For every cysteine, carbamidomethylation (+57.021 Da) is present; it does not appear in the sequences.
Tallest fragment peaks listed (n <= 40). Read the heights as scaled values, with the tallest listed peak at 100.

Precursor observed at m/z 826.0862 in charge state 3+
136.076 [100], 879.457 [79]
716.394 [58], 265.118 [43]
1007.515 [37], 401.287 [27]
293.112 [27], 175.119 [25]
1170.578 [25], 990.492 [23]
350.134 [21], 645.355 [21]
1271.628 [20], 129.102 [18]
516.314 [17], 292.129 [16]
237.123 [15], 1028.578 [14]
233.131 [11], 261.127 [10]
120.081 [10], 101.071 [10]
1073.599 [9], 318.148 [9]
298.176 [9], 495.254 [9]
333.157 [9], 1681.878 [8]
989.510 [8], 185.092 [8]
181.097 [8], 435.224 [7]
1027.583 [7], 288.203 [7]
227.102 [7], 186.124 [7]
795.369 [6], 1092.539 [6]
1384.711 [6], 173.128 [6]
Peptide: YEGLM(ox)GKPSILTYQYAEDLIR - 0.99
Elemental formula: C112H174N26O35S | Calculated monoisotopic mass: 2475.2356 Da | Precursor mass error: +0.5 ppm | Share of listed intensity explained: 87% | Backbone bonds with an ion: 14 of 20 | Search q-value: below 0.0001 | Observed mass: 2475.237 Da | Order not shown by the fragments: Y1-E2, L4-K7, P8-I10
Peak labels: 136.076 imm(Y), 879.457 y7, 716.394 y6, 265.118 a2, 1007.515 y8, 401.287 y3, 293.112 b2, 175.119 y1, 1170.578 y9, 990.492 y8-NH3, 350.134 b3, 645.355 y5, 1271.628 y10, 516.314 y4, 292.129 int YQ, 233.131 int LM(ox)-CO, 261.127 int LM(ox), 101.071 imm(Q), 318.148 int GLM(ox), 298.176 int PSI, 495.254 y8-H2O++, 333.157 int M(ox)GK, 1681.878 y14, 989.510 y8-H2O, 185.092 int PS, 288.203 y2, 186.124 int GK, 795.369 b7, 1092.539 b10, 1384.711 y11

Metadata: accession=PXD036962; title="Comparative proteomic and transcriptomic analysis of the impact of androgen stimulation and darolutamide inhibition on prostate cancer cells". The sample was sourced from Homo sapiens. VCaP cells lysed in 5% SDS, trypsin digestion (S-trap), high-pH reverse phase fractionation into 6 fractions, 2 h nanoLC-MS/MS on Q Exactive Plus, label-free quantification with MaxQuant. Sample conditions: strain: VCaP; material: prostate cancer cell line. Digestion protease: trypsin. The instrument was Q Exactive Plus, and the fragmentation method was HCD.